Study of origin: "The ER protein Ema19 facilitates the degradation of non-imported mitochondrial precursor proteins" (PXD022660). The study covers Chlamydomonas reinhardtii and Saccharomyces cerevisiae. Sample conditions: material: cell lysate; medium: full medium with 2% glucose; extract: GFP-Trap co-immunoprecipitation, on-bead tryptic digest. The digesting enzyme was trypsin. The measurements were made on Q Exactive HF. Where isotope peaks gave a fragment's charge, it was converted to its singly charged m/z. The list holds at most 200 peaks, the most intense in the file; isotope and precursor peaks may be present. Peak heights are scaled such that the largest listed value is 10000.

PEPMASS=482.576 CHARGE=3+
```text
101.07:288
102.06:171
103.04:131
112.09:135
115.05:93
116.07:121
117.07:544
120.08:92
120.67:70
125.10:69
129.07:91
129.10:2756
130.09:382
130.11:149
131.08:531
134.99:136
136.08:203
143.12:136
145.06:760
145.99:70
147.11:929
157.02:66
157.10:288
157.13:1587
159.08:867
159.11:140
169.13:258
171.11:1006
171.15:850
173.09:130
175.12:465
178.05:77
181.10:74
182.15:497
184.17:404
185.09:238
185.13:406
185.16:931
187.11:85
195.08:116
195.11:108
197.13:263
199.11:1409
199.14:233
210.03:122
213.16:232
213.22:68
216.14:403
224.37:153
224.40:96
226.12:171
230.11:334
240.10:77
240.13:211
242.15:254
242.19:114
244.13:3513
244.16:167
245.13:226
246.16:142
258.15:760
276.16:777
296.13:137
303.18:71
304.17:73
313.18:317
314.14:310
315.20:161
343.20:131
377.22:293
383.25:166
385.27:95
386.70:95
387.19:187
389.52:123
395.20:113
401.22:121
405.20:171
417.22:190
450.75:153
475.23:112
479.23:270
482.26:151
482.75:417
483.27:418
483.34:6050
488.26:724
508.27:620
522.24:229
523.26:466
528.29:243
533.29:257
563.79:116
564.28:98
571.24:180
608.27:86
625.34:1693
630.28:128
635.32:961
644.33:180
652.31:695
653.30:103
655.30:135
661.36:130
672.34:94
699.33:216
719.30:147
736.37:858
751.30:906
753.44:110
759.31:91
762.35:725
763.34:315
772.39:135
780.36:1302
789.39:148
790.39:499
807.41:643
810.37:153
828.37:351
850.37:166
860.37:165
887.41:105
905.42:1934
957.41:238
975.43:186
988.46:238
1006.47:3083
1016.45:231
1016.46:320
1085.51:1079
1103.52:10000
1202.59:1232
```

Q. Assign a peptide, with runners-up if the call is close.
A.
1. SGVVPTDEQKEEK [0.99]

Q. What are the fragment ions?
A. 101.07 = imm. Q, 102.06 = imm. E, 117.07 = a2, 129.10 = y1-18, 130.09 = y1-17, 130.11 = y1-18 iso1, 145.06 = b2, 147.11 = y1, 157.10 = int. GV, 169.13 = int. VP-28, 171.11 = int. PT-28, 171.15 = int. VV-28, 181.10 = int. PT-18, 197.13 = int. VP, 199.11 = int. PT, 199.14 = int. VV, 216.14 = a3, 226.12 = b3-18, 244.13 = b3, 245.13 = b3 iso1, 258.15 = y2-18, 276.16 = y2, 296.13 = int. PTD-18, 314.14 = int. PTD, 315.20 = a4, 343.20 = b4, 386.70 = y6-18(2+), 405.20 = y3, 533.29 = y4, 571.24 = int. PTDEQ, 644.33 = y5-17, 661.36 = y5, 699.33 = int. PTDEQK, 790.39 = y6, 887.41 = y7-18, 905.42 = y7, 988.46 = y8-18, 1006.47 = y8, 1085.51 = y9-18, 1103.52 = y9, 1202.59 = y10

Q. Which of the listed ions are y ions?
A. y1, y2, y3, y4, y5, y6, y7, y8, y9 and y10.

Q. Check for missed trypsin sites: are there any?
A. It contains 1, located after K10.